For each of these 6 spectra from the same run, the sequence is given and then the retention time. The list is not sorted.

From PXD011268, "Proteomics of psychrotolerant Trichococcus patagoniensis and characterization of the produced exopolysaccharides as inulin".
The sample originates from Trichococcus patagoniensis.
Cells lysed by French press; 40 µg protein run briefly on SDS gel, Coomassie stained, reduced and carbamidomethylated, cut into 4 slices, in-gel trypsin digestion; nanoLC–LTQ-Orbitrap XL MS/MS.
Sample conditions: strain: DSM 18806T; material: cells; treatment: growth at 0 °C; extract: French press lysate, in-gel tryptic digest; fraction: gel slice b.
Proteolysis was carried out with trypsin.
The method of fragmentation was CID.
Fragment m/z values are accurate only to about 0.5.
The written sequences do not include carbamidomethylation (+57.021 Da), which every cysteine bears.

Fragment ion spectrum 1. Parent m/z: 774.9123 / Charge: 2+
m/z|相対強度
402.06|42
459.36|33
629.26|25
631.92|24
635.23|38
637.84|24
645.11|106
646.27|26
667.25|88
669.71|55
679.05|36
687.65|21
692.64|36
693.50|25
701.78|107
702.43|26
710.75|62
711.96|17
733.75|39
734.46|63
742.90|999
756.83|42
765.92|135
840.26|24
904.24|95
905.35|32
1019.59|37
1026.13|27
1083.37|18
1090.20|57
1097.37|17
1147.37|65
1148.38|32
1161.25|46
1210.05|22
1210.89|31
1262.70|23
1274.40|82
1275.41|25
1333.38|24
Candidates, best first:
1. SKADQDKM(ox)GIALQK: 99%
Marked peaks:
629.26: y6
904.24: y8
1147.37: y10
1333.38: y12
667.25: y12^2
402.06: b4
645.11: b6
1090.20: b10
1161.25: b11
1274.40: b12
701.78: b13^2
765.92: parent-H2O^2
646.27: b6+i
905.35: y8+i
1148.38: y10+i
1275.41: b12+i
Eluted at 11.6 min

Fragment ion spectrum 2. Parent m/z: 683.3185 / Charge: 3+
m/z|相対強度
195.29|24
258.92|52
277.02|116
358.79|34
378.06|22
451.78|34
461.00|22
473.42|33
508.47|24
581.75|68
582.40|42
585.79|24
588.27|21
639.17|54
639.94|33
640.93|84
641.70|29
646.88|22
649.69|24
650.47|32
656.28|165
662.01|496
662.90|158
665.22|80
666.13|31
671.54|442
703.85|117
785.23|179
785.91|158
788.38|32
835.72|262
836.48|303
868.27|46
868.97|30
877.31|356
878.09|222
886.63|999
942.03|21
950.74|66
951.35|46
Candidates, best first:
1. M(ox)ETTYEDFLADKDVQAR: 99%
Marked peaks:
473.42: y4
588.27: y5
358.79: y6^2
451.78: y8^2
703.85: y12^2
785.23: y13^2
835.72: y14^2
886.63: y15^2
951.35: y16^2
277.02: b2
378.06: b3
788.38: b13^2
Eluted at 30.7 min

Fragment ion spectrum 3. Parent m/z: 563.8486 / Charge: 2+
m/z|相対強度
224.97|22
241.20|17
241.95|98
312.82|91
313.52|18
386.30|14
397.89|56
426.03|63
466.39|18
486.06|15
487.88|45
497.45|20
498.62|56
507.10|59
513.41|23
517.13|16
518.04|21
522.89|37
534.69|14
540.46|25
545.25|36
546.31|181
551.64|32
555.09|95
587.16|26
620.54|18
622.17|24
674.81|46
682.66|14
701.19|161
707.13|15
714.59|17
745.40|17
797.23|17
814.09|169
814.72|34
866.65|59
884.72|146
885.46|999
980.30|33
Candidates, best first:
1. LQAINVEVIK: 99%
Marked peaks:
587.16: y5
701.19: y6
814.09: y7
885.46: y8
507.10: y9^2
241.95: b2
312.82: b3
426.03: b4
980.30: b9
224.97: b2-NH3
622.17: b6-NH3
Eluted at 30.8 min

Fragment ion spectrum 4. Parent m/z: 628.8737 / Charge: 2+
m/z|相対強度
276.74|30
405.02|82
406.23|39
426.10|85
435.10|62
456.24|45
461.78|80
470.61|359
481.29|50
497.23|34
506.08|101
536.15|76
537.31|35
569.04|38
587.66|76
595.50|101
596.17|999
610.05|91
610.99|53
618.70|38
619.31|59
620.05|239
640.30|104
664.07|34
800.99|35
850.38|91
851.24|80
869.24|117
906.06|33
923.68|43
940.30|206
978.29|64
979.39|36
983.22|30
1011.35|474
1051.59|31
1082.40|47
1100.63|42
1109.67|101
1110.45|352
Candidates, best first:
1. RGIELATQAAVK: 99%
Marked peaks:
1100.63: y11
456.24: b4
569.04: b5
640.30: b6
869.24: b8
940.30: b9
470.61: b9^2
1011.35: b10
506.08: b10^2
1110.45: b11
426.10: b8-H2O^2
Eluted at 19.8 min

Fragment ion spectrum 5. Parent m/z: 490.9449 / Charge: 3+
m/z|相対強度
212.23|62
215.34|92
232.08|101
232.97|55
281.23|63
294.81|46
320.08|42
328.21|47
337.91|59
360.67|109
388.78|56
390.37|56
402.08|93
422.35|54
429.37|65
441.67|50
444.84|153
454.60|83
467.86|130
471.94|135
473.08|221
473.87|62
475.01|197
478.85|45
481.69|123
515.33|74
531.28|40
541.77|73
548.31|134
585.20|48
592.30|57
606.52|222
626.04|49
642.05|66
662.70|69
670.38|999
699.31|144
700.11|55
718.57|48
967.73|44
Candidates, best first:
1. MGAEVFHALAAILK: 99%
Marked peaks:
515.33: y5
699.31: y7
541.77: y10^2
642.05: y12^2
670.38: y13^2
478.85: b9^2
232.08: a3
606.52: y11^2 or b12^2
700.11: y7+i
Eluted at 53.9 min

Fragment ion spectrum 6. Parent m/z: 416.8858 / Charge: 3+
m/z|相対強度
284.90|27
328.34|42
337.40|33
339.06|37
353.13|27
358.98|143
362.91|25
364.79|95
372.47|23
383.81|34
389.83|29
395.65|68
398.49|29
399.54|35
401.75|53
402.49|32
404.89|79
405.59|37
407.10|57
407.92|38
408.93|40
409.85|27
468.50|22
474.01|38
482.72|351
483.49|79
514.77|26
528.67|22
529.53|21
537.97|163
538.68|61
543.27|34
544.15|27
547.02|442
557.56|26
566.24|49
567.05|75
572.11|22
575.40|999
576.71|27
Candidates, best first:
1. VGQGTEM(ox)KNIR: 95%
Marked peaks:
482.72: y8^2
547.02: y9^2
364.79: y9^3
575.40: y10^2
537.97: b10^2 or y9-H2O^2
Eluted at 7.6 min